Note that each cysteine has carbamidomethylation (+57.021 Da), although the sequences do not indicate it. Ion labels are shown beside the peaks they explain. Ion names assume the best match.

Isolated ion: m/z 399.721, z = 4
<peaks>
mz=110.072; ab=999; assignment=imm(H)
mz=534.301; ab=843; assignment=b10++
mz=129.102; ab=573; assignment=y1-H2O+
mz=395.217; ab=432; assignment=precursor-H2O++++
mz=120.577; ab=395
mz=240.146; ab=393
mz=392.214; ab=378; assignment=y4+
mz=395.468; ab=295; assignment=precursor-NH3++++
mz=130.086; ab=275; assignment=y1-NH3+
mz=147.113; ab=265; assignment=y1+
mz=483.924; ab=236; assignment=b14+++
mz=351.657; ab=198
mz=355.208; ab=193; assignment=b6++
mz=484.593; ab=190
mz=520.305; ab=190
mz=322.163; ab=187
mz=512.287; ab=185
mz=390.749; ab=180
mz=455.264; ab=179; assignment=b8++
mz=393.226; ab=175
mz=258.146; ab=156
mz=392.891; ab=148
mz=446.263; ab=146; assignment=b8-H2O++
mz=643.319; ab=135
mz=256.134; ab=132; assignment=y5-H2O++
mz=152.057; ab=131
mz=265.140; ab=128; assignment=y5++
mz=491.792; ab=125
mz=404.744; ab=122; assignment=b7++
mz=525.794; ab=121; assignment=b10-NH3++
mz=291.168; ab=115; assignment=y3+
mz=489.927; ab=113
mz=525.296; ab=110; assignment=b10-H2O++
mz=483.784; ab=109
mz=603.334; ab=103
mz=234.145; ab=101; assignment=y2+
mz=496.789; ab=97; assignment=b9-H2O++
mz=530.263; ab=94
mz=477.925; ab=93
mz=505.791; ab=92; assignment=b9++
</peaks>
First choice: RPRPTTVTTGHTGSK, high
Calculated mass: 1594.8540 Da; Intensity explained: 64%; Backbone bonds with an ion: 9 of 14; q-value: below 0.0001; Species: Mus musculus; Order not shown by the fragments: R1-T6

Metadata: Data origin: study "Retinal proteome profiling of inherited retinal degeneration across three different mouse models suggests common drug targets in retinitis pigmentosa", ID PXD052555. Derived from Mus musculus. Sample conditions: material: retina; genotype: wild type; health: healthy; time: postnatal day 38; setting: dark rearing to postnatal day 28, then cyclic light rearing for 9 days; sex: female. The sample was digested using trypsin. Tandem mass spectra were obtained on Q Exactive by means of HCD fragmentation.